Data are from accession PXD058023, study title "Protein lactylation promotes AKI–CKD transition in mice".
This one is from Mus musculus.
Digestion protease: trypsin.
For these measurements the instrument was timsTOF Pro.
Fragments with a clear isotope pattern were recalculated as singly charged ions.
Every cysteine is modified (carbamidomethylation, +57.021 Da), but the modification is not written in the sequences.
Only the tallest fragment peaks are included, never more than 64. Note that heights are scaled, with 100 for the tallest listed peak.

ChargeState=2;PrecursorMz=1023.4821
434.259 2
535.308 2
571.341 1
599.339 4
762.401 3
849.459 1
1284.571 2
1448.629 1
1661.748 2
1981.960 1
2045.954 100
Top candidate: AELAK[hydroxyisobutyryl]YM[Oxidation]CENQATISSK
ID confidence: 40%
Lower-ranked matches: something unlisted [60%]
Measured neutral mass: 2044.950 Da
Peak annotations: {"434.259": "y4", "535.308": "y5", "1661.748": "y13", "599.339": "b5", "762.401": "b6", "571.341": "a5", "2045.954": "p"}